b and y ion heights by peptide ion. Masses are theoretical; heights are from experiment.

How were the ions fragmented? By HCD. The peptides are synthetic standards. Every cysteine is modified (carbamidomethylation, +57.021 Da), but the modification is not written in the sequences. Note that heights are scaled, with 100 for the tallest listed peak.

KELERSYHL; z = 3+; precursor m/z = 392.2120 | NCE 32
132.102 (70) (y1)
258.145 (4) (b2)
269.161 (90) (y2)
338.182 (14) (y5(2+))
372.206 (4) (b6(2+))
402.704 (29) (y6(2+))
432.224 (13) (y3)
453.738 (10) (b7(2+))
459.246 (58) (y7(2+))
519.256 (11) (y4)
522.267 (16) (b8(2+))
523.767 (100) (y8(2+))
675.357 (10) (y5)
804.400 (43) (y6)
906.468 (9) (b7)
917.484 (10) (y7)

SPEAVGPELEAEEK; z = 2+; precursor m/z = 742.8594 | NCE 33
147.113 (4) (y1)
185.092 (38) (b2)
276.155 (8) (y2)
314.135 (52) (b3)
385.172 (67) (b4)
405.198 (5) (y3)
472.732 (5) (y8(2+))
476.235 (23) (y4)
484.240 (16) (b5)
501.243 (2) (y9(2+))
541.262 (5) (b6)
550.777 (1) (y10(2+))
605.278 (12) (y5)
638.314 (1) (b7)
699.343 (5) (y13(2+))
718.362 (12) (y6)
767.357 (1) (b8)
847.404 (3) (y7)
880.441 (1) (b9)
944.457 (36) (y8)
1001.479 (100) (y9)
1009.484 (1) (b10)
1080.521 (1) (b11)
1100.547 (32) (y10)
1171.584 (19) (y11)
1300.627 (8) (y12)

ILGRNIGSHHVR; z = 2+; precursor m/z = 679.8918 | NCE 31
175.119 (100) (y1)
274.187 (18) (y2)
440.298 (14) (b4)
543.302 (40) (b10(2+))
566.808 (10) (y10(2+))
592.836 (30) (b11(2+))
692.359 (27) (y6)
805.443 (14) (y7)
919.486 (35) (y8)
948.537 (38) (b9)
1184.665 (29) (b11)

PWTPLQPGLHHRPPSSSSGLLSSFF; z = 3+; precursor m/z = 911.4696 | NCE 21
166.086 (15) (y1)
284.139 (100) (b2)
313.155 (33) (y2)
385.187 (87) (b3)
487.219 (6) (y4)
595.324 (8) (b5)
710.883 (8) (b12(2+))
723.382 (16) (b6)
803.405 (13) (y15(2+))
820.435 (8) (b7)
851.452 (49) (b15(2+))
857.440 (23) (y8)
877.457 (13) (b8)
1005.513 (19) (y19(2+))
1069.542 (8) (y20(2+))
1118.536 (17) (y11)
1123.595 (22) (b21(2+))
1167.111 (13) (b22(2+))
1174.611 (82) (y22(2+))
1210.627 (22) (b23(2+))
1225.135 (42) (y23(2+))
1312.642 (9) (y13)

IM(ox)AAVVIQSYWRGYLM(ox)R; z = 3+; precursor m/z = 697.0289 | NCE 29
175.119 (2) (y1)
261.127 (17) (b2)
332.164 (12) (b3)
403.201 (6) (b4)
502.269 (2) (b5)
580.787 (1) (y8(2+))
601.338 (1) (b6)
624.303 (2) (y9(2+))
655.323 (1) (y5)
688.332 (5) (y10(2+))
744.874 (15) (y11(2+))
794.409 (31) (y12(2+))
843.943 (32) (y13(2+))
879.461 (32) (y14(2+))
914.980 (100) (y15(2+))
988.498 (11) (y16(2+))

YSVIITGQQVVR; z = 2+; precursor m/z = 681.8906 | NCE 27
175.119 (6) (y1)
251.103 (13) (b2)
274.187 (5) (y2)
350.171 (24) (b3)
373.256 (3) (y3)
394.225 (1) (y7(2+))
450.767 (4) (y8(2+))
463.255 (22) (b4)
501.314 (5) (y4)
507.309 (2) (y9(2+))
556.843 (1) (y10(2+))
576.339 (4) (b5)
629.373 (7) (y5)
677.387 (2) (b6)
686.394 (49) (y6)
734.408 (1) (b7)
787.442 (100) (y7)
900.526 (93) (y8)
990.525 (1) (b9)
1013.610 (43) (y9)
1089.594 (1) (b10)
1112.679 (8) (y10)
1188.662 (1) (b11)
1199.711 (3) (y11)

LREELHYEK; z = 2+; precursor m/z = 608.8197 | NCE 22
147.113 (16) (y1)
270.192 (6) (b2)
276.155 (20) (y2)
389.714 (10) (b6(2+))
439.219 (30) (y3)
471.246 (15) (b7(2+))
528.278 (13) (b4)
535.767 (100) (b8(2+))
576.278 (10) (y4)
641.362 (13) (b5)
689.362 (7) (y5)
778.421 (33) (b6)
941.484 (26) (b7)
947.447 (4) (y7)
1070.526 (18) (b8)

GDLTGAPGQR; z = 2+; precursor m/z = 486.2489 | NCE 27
173.056 (4) (b2)
175.119 (2) (y1)
264.648 (1) (y5(2+))
286.140 (17) (b3)
343.683 (5) (y7(2+))
360.199 (2) (y3)
387.187 (15) (b4)
400.225 (2) (y8(2+))
444.209 (3) (b5)
457.252 (75) (y4)
515.246 (6) (b6)
528.289 (14) (y5)
585.310 (100) (y6)
686.358 (67) (y7)
799.442 (3) (y8)

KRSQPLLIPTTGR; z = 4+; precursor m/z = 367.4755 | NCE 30
175.119 (19) (y1)
186.621 (2) (b3(2+))
232.140 (14) (y2)
250.651 (2) (b4(2+))
266.148 (53) (y5(2+))
299.177 (10) (b5(2+))
333.188 (40) (y3)
355.719 (99) (b6(2+))
412.261 (100) (b7(2+))
434.236 (58) (y4)
468.803 (20) (b8(2+))
500.294 (15) (b4)
531.289 (73) (y5)
597.347 (2) (b5)
710.431 (17) (b6)
823.515 (27) (b7)
936.599 (1) (b8)

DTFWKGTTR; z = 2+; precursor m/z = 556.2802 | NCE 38
175.119 (14) (y1)
217.082 (18) (b2)
276.167 (3) (y2)
281.669 (4) (y5(2+))
364.150 (4) (b3)
374.709 (11) (y6(2+))
377.214 (5) (y3)
434.236 (92) (y4)
448.243 (11) (y7(2+))
498.767 (6) (y8(2+))
550.230 (2) (b4)
562.331 (100) (y5)
735.346 (1) (b6)
748.410 (67) (y6)
895.478 (18) (y7)
996.526 (1) (y8)

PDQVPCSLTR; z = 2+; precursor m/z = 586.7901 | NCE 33
175.119 (9) (y1)
213.087 (13) (b2)
276.167 (1) (y2)
341.146 (60) (b3)
367.187 (7) (y6(2+))
440.214 (16) (b4)
476.283 (2) (y4)
537.267 (1) (b5)
636.313 (3) (y5)
733.366 (100) (y6)
832.435 (11) (y7)
960.493 (8) (y8)
1075.520 (10) (y9)